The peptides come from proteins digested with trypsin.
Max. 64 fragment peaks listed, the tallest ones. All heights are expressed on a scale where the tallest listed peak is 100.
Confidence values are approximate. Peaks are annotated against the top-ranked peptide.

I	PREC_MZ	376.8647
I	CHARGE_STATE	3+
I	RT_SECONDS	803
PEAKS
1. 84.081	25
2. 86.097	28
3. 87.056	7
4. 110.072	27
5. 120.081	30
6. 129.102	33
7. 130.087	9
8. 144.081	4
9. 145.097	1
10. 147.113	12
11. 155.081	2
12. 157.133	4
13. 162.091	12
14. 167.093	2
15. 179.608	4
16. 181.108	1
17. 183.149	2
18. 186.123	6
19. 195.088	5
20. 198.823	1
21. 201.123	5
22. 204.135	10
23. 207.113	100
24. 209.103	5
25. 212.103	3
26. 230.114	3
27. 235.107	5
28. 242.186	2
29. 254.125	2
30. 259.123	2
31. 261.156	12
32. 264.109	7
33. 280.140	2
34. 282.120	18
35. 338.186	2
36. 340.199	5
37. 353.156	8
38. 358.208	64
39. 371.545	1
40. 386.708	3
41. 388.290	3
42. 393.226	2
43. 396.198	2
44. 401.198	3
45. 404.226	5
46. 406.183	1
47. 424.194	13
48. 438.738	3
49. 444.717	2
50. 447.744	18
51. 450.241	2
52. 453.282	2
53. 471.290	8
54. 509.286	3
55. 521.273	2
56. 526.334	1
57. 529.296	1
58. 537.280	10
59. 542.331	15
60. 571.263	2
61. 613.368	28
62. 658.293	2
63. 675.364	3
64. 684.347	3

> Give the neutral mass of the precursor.
1127.572 Da = 3 × (m/z − 1.00728).

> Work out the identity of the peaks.
84.081 -> Imm-K-NH3; 86.097 -> Imm-L/I; 110.072 -> Imm-H; 120.081 -> Imm-F; 129.102 -> y1-H2O; 130.087 -> y1-NH3; 147.113 -> y1; 155.081 -> int PG; 167.093 -> int GH-CO; 179.608 -> y4++; 181.108 -> int HA-CO; 186.123 -> y2-H2O; 195.088 -> int GH; 204.135 -> y2; 207.113 -> a2; 209.103 -> int HA; 212.103 -> int PGG; 235.107 -> b2; 261.156 -> y3; 264.109 -> int SGH-H2O; 280.140 -> int HAA; 282.120 -> int SGH; 340.199 -> y4-H2O; 353.156 -> int SGHA; 358.208 -> y4; 393.226 -> int HAAL; 404.226 -> y9++; 438.738 -> y10-H2O++; 447.744 -> y10++; 471.290 -> y5; 521.273 -> y11++; 542.331 -> y6; 613.368 -> y7; 658.293 -> b7

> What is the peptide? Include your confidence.
SFSGHAALPGGK (prob. 99%)

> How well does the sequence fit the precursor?
The m/z should be 376.8647 in theory, so the error is -0.1 ppm.

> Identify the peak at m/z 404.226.
mz=404.226; ion=y9++; description=the last 9 residues (GHAALPGGK), charge 2+

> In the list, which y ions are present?
y1, y2, y3, y4, y5, y6, y7, y9, y10 and y11.